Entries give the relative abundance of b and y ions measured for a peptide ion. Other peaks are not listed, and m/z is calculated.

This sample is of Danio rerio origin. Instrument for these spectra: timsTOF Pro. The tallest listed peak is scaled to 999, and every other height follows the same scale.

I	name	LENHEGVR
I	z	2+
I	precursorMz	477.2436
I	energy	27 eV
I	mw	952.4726
| 质荷比 | 相对强度 | 归属 |
| :-: | :-: | :-: |
| 243.134 | 50 | b2 |
| 274.187 | 123 | y2 |
| 331.209 | 470 | y3 |
| 357.177 | 45 | b3 |
| 460.251 | 999 | y4 |
| 494.236 | 78 | b4 |
| 597.310 | 449 | y5 |
| 623.278 | 41 | b5 |
| 680.300 | 95 | b6 |
| 711.353 | 490 | y6 |
| 779.368 | 85 | b7 |
| 840.396 | 535 | y7 |

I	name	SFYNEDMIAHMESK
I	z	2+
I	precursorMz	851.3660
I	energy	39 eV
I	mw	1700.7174
| 质荷比 | 相对强度 | 归属 |
| :-: | :-: | :-: |
| 235.108 | 130 | b2 |
| 363.187 | 434 | y3 |
| 494.228 | 420 | y4 |
| 512.214 | 811 | b4 |
| 631.287 | 999 | y5 |
| 641.257 | 463 | b5 |
| 702.324 | 622 | y6 |
| 756.284 | 883 | b6 |
| 815.408 | 579 | y7 |
| 887.324 | 174 | b7 |
| 946.448 | 159 | y8 |
| 1071.445 | 261 | b9 |
| 1190.518 | 449 | y10 |
| 1304.561 | 203 | y11 |
| 1467.624 | 565 | y12 |

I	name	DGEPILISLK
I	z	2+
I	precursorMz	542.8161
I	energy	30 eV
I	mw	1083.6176
| 质荷比 | 相对强度 | 归属 |
| :-: | :-: | :-: |
| 260.197 | 57 | y2 |
| 302.098 | 214 | b3 |
| 347.229 | 729 | y3 |
| 399.151 | 245 | b4 |
| 460.313 | 999 | y4 |
| 512.235 | 113 | b5 |
| 573.397 | 452 | y5 |
| 625.319 | 132 | b6 |
| 686.481 | 132 | y6 |
| 738.403 | 138 | b7 |
| 783.534 | 377 | y7 |
| 912.576 | 132 | y8 |
| 969.598 | 57 | y9 |

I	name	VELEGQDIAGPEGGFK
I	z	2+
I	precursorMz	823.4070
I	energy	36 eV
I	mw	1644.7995
| 质荷比 | 相对强度 | 归属 |
| :-: | :-: | :-: |
| 229.118 | 753 | b2 |
| 294.181 | 645 | y2 |
| 342.202 | 999 | b3 |
| 351.203 | 692 | y3 |
| 408.224 | 845 | y4 |
| 471.245 | 446 | b4 |
| 528.266 | 400 | b5 |
| 634.320 | 415 | y6 |
| 656.325 | 938 | b6 |
| 691.341 | 907 | y7 |
| 762.378 | 845 | y8 |
| 771.352 | 169 | b7 |
| 875.462 | 507 | y9 |
| 884.436 | 538 | b8 |
| 955.473 | 400 | b9 |
| 990.489 | 522 | y10 |
| 1012.495 | 645 | b10 |
| 1118.548 | 369 | y11 |
| 1175.569 | 353 | y12 |
| 1238.590 | 138 | b12 |
| 1304.612 | 138 | y13 |
| 1417.696 | 292 | y14 |

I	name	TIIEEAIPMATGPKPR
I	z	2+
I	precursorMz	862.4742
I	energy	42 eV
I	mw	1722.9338
| 质荷比 | 相对强度 | 归属 |
| :-: | :-: | :-: |
| 215.139 | 26 | b2 |
| 272.172 | 13 | y2 |
| 328.223 | 42 | b3 |
| 400.267 | 22 | y3 |
| 457.266 | 43 | b4 |
| 497.319 | 12 | y4 |
| 554.341 | 25 | y5 |
| 586.308 | 37 | b5 |
| 655.389 | 43 | y6 |
| 657.345 | 55 | b6 |
| 726.426 | 23 | y7 |
| 770.429 | 76 | b7 |
| 857.466 | 37 | y8 |
| 867.482 | 18 | b8 |
| 954.519 | 999 | y9 |
| 1067.603 | 53 | y10 |
| 1069.560 | 15 | b10 |
| 1138.640 | 33 | y11 |
| 1267.683 | 21 | y12 |
| 1396.725 | 36 | y13 |
| 1509.809 | 5 | y14 |

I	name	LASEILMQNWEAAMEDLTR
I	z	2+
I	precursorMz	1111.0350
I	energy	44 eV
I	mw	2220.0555
| 质荷比 | 相对强度 | 归属 |
| :-: | :-: | :-: |
| 276.167 | 136 | y2 |
| 389.251 | 504 | y3 |
| 401.203 | 999 | b4 |
| 504.278 | 495 | y4 |
| 514.287 | 223 | b5 |
| 627.371 | 553 | b6 |
| 633.320 | 97 | y5 |
| 758.412 | 572 | b7 |
| 764.361 | 184 | y6 |
| 835.398 | 271 | y7 |
| 886.470 | 495 | b8 |
| 906.435 | 388 | y8 |
| 1000.513 | 87 | b9 |
| 1035.478 | 340 | y9 |
| 1335.600 | 252 | y11 |

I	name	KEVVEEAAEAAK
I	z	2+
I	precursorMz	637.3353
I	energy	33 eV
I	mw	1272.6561
| 质荷比 | 相对强度 | 归属 |
| :-: | :-: | :-: |
| 218.150 | 314 | y2 |
| 258.145 | 471 | b2 |
| 289.187 | 528 | y3 |
| 357.213 | 763 | b3 |
| 418.230 | 471 | y4 |
| 456.282 | 517 | b4 |
| 489.267 | 775 | y5 |
| 560.304 | 483 | y6 |
| 585.324 | 202 | b5 |
| 689.346 | 292 | y7 |
| 714.367 | 977 | b6 |
| 785.404 | 101 | b7 |
| 818.389 | 685 | y8 |
| 856.441 | 528 | b8 |
| 917.457 | 999 | y9 |
| 985.484 | 584 | b9 |
| 1016.526 | 281 | y10 |
| 1056.521 | 460 | b10 |
| 1145.568 | 494 | y11 |

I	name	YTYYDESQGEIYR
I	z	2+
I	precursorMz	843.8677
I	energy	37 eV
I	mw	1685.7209
| 质荷比 | 相对强度 | 归属 |
| :-: | :-: | :-: |
| 265.118 | 578 | b2 |
| 338.182 | 235 | y2 |
| 428.182 | 185 | b3 |
| 451.266 | 599 | y3 |
| 591.245 | 78 | b4 |
| 637.330 | 999 | y5 |
| 706.272 | 185 | b5 |
| 765.389 | 71 | y6 |
| 835.314 | 78 | b6 |
| 852.421 | 435 | y7 |
| 981.464 | 64 | y8 |
| 1096.491 | 364 | y9 |
| 1259.554 | 157 | y10 |

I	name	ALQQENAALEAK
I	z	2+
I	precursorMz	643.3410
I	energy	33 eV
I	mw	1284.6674
| 质荷比 | 相对强度 | 归属 |
| :-: | :-: | :-: |
| 218.150 | 206 | y2 |
| 313.187 | 537 | b3 |
| 347.193 | 743 | y3 |
| 441.246 | 319 | b4 |
| 460.277 | 880 | y4 |
| 531.314 | 999 | y5 |
| 570.288 | 418 | b5 |
| 602.351 | 531 | y6 |
| 684.331 | 231 | b6 |
| 716.394 | 674 | y7 |
| 755.368 | 150 | b7 |
| 826.405 | 125 | b8 |
| 845.436 | 425 | y8 |
| 973.495 | 456 | y9 |
| 1068.532 | 131 | b10 |
| 1101.553 | 269 | y10 |

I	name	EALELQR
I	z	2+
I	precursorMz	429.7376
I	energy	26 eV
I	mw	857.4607
| 质荷比 | 相对强度 | 归属 |
| :-: | :-: | :-: |
| 303.178 | 645 | y2 |
| 314.171 | 353 | b3 |
| 416.262 | 738 | y3 |
| 545.304 | 999 | y4 |
| 658.388 | 400 | y5 |
| 729.425 | 738 | y6 |

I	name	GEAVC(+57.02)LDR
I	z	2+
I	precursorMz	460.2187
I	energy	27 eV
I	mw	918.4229
| 质荷比 | 相对强度 | 归属 |
| :-: | :-: | :-: |
| 258.108 | 184 | b3 |
| 290.146 | 59 | y2 |
| 357.177 | 135 | b4 |
| 403.230 | 416 | y3 |
| 563.261 | 999 | y4 |
| 662.329 | 616 | y5 |
| 733.366 | 238 | y6 |